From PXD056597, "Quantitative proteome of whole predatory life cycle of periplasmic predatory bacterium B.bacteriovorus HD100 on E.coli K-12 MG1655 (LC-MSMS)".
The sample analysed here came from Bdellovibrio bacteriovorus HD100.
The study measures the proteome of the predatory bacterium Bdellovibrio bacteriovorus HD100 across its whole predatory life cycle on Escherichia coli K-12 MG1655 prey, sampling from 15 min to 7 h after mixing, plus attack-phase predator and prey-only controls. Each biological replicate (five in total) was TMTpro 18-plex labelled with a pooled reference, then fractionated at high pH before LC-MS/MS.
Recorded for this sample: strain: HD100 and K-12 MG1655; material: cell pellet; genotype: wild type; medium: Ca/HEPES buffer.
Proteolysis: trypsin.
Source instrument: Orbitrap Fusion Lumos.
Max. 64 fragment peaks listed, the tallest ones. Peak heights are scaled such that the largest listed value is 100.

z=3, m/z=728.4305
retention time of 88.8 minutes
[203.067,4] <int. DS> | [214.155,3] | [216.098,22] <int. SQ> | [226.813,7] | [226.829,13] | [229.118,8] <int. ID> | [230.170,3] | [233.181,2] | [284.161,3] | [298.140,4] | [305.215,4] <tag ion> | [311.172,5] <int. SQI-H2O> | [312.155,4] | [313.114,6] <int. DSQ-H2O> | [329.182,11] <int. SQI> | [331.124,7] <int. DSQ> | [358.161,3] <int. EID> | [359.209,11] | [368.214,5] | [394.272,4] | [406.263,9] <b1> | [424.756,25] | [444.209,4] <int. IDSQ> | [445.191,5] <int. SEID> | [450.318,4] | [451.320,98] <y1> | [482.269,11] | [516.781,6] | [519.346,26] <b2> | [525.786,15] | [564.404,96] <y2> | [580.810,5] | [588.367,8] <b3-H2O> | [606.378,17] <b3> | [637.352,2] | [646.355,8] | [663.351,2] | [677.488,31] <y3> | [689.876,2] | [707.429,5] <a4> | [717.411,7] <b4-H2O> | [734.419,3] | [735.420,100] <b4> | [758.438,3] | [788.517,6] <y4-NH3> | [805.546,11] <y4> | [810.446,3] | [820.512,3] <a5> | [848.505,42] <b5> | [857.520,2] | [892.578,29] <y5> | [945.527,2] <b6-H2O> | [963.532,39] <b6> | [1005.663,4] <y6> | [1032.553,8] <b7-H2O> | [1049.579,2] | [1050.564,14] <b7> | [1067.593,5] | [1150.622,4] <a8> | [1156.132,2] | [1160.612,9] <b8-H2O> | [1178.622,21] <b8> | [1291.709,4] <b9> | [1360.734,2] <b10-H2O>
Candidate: [TMTpro]-TISEIDSQISQLIK[TMTpro]
Estimated probability: 99%
Not ruled out: -
Monoisotopic mass: 2182.2706 Da
Error: -0.4 ppm
Cleavages seen: 13 of 13
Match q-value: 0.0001
Protein: 5'-nucleotidase (Bd3551, Q6MHJ1)
Measured neutral mass: 2182.270 Da
Order taken from the database: none